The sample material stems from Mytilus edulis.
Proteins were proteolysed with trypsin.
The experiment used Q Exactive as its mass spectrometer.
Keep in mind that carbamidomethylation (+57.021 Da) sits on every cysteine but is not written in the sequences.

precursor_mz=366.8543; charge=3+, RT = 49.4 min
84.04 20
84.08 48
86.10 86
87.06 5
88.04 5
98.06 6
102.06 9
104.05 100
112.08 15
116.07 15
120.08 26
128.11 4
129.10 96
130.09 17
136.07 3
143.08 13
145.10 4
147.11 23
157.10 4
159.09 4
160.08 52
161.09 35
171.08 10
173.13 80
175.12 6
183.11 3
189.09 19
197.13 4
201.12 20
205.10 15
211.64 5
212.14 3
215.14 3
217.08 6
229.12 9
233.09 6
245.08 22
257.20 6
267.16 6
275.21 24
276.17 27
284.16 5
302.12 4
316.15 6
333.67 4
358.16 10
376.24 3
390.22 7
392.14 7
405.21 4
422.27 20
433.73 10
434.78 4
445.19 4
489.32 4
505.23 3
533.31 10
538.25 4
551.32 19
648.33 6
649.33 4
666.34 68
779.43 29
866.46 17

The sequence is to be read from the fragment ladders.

The precursor is at m/z 366.8543, its charge is 3+, and its neutral mass is 1097.541 Da.

y series (read from the C-terminus; start 19.018, water plus a proton):
y1 147.11: +128.09 = K
y2 275.21: +128.10 = K
y3 422.27: +147.06 = F
y4 551.32: +129.05 = E
y5 666.34: +115.02 = D
y6 779.43: +113.09 = L/I
y7 866.46: +87.03 = S
Mass difference, last y ion to MH+: 232.09 = a gap, perhaps M + T

So far the sequence reads [232.09 Da]SLDEFKK, with masses in place of the unread parts. Each L may be isoleucine.

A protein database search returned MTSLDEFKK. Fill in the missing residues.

MT weighs 232.088, for the gap of 232.09.
Peptide mass: 1097.543 Da (calculated).

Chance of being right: 99%
Interpreted peaks:
  104.05 Imm-M
  129.10 y1-H2O
  86.10 Imm-L/I
  173.13 int. SL-CO
  666.34 y5
  84.08 Imm-K-NH3
  161.09 int. TS-CO
  779.43 y6
  276.17 int. FK
  120.08 Imm-F
  275.21 y2
  147.11 y1
  245.08 int. DE
  84.04 Imm-E-H2O
  422.27 y3
  201.12 int. SL
  551.32 y4
  189.09 int. TS
  130.09 y1-NH3
  866.46 y7
  205.10 a2
  533.31 y4-H2O
  171.08 int. TS-H2O
  433.73 y7++
  358.16 int. LDE
  229.12 int. LD
  102.06 Imm-E
  390.22 y6++
  392.14 int. DEF
  267.16 y4-H2O++
  316.15 int. SLD
  217.08 int. DE-CO
  648.33 y5-H2O
  233.09 b2
  257.20 y2-H2O
  88.04 Imm-D
  211.64 y3++
  445.19 int. SLDE
  302.12 b3-H2O
  333.67 y5++
  505.23 int. LDEF
  183.11 int. SL-H2O